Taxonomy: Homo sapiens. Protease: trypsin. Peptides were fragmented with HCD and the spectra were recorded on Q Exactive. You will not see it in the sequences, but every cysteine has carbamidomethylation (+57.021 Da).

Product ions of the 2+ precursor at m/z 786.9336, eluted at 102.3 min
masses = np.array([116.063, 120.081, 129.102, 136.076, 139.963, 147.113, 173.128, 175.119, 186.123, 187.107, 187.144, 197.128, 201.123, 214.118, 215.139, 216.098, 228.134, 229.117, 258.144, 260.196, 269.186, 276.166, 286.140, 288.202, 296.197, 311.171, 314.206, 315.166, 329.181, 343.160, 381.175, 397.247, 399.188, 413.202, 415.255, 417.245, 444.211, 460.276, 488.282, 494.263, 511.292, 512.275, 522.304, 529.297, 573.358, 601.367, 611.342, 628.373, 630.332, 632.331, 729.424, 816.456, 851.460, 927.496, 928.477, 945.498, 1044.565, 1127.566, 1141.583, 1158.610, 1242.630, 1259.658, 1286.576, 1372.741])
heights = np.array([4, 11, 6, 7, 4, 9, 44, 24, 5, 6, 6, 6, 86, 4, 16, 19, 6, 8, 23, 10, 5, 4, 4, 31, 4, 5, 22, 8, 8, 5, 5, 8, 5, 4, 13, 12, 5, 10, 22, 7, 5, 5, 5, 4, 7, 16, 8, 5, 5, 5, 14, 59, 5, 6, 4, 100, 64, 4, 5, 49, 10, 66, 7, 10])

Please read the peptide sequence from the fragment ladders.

Charge 2+ and m/z 786.9336 put the neutral mass of the precursor at 1571.853 Da.

y fragments, read from the C-terminus, starting with one water and one proton (19.018):
y1 175.119: +156.101 = R
y2 288.202: +113.083 = L/I
y3 417.245: +129.043 = E
y4 488.282: +71.037 = A
y5 601.367: +113.085 = L/I
y6 729.424: +128.057 = Q
y7 816.456: +87.032 = S
y8 945.498: +129.042 = E
y9 1044.565: +99.067 = V
y10 1158.610: +114.045 = N
y11 1259.658: +101.048 = T
y12 1372.741: +113.083 = L/I
MH+ minus the last y ion: 200.12 = a gap (could be L/I + S, or T + V, in either order)

b ladder, starting at 1.007 for a proton, read from the N-terminus:
b2 201.123: +200.116 = a gap (could be L/I + S, or T + V, in either order)
b3 314.206: +113.083 = L/I
b4 415.255: +101.049 = T
b5 529.297: +114.042 = N

Together the steps give [200.116]LTNVESQLAELR, with each open stretch written as its mass. Read L as L or I.

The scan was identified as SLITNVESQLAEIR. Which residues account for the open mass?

200.116: SL, 200.116 by calculation
Total: 1571.852 Da calculated, 1571.853 Da from the precursor.

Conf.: confident, 99%
Fragment ions: 945.498 = y8, 201.123 = b2, 1259.658 = y11, 1044.565 = y9, 816.456 = y7, 1158.610 = y10, 173.128 = a2, 288.202 = y2, 175.119 = y1, 314.206 = b3, 488.282 = y4, 216.098 = internal-TN, 601.367 = y5, 215.139 = internal-IT, 729.424 = y6, 415.255 = b4, 417.245 = y3, 1372.741 = y12, 1242.630 = y11-17, 329.181 = internal-ITN, 611.342 = b6-17, 229.117 = internal-VE, 397.247 = b4-18, 315.166 = internal-TNV, 927.496 = y8-18, 187.144 = internal-IT-28, 197.128 = internal-IT-18, 343.160 = internal-NVE, 630.332 = y11^2, 512.275 = b5-17, 1141.583 = y10-17, 186.123 = internal-NV-28, 511.292 = b5-18, 444.211 = internal-TNVE, 311.171 = internal-ITN-18, 928.477 = y8-17, 529.297 = b5, 214.118 = internal-NV, 296.197 = b3-18